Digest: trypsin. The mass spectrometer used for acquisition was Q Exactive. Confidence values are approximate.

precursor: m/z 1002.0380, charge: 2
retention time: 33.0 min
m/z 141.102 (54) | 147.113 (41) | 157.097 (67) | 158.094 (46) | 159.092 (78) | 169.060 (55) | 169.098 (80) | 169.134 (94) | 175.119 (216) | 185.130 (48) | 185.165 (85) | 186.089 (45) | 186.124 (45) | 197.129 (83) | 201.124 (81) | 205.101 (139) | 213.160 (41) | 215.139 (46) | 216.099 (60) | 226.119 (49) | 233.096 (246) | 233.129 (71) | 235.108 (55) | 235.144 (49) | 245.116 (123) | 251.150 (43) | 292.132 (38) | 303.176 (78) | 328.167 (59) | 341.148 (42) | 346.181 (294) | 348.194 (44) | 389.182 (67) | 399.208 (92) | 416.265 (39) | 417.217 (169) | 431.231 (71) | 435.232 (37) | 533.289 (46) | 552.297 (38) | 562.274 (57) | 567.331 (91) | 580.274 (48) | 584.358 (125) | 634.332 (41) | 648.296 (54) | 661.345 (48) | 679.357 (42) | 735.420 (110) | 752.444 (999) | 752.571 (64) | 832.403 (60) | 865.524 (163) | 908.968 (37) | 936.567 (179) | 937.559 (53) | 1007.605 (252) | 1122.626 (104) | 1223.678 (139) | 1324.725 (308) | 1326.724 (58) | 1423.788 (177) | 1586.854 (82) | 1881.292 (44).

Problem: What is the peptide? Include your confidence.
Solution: TMLAYVTTDAAIPAPALQR
Certainty: near certain

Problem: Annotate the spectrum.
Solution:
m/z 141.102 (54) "internal-PA-CO" | 147.113 (41) "unassigned" | 157.097 (67) "unassigned" | 158.094 (46) "y1-NH3" | 159.092 (78) "unassigned" | 169.060 (55) "unassigned" | 169.098 (80) "internal-PA" | 169.134 (94) "unassigned" | 175.119 (216) "y1" | 185.130 (48) "internal-LA" | 185.165 (85) "unassigned" | 186.089 (45) "unassigned" | 186.124 (45) "unassigned" | 197.129 (83) "unassigned" | 201.124 (81) "internal-VT" | 205.101 (139) "a2" | 213.160 (41) "unassigned" | 215.139 (46) "unassigned" | 216.099 (60) "unassigned" | 226.119 (49) "unassigned" | 233.096 (246) "b2" | 233.129 (71) "unassigned" | 235.108 (55) "internal-AY" | 235.144 (49) "unassigned" | 245.116 (123) "unassigned" | 251.150 (43) "unassigned" | 292.132 (38) "unassigned" | 303.176 (78) "y2" | 328.167 (59) "b3-H2O" | 341.148 (42) "unassigned" | 346.181 (294) "b3" | 348.194 (44) "internal-LAY" | 389.182 (67) "unassigned" | 399.208 (92) "b4-H2O" | 416.265 (39) "y3" | 417.217 (169) "b4" | 431.231 (71) "unassigned" | 435.232 (37) "unassigned" | 533.289 (46) "unassigned" | 552.297 (38) "unassigned" | 562.274 (57) "b5-H2O" | 567.331 (91) "y5-NH3" | 580.274 (48) "b5" | 584.358 (125) "y5" | 634.332 (41) "unassigned" | 648.296 (54) "unassigned" | 661.345 (48) "b6-H2O" | 679.357 (42) "b6" | 735.420 (110) "y7-NH3" | 752.444 (999) "y7" | 752.571 (64) "unassigned" | 832.403 (60) "unassigned" | 865.524 (163) "y8" | 908.968 (37) "unassigned" | 936.567 (179) "y9" | 937.559 (53) "unassigned" | 1007.605 (252) "y10" | 1122.626 (104) "y11" | 1223.678 (139) "y12" | 1324.725 (308) "y13" | 1326.724 (58) "unassigned" | 1423.788 (177) "y14" | 1586.854 (82) "y15" | 1881.292 (44) "unassigned".

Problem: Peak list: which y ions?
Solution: y1, y2, y3, y5, y7, y8, y9, y10, y11, y12, y13, y14 and y15.

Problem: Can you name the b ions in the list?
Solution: b2, b3, b4, b5 and b6.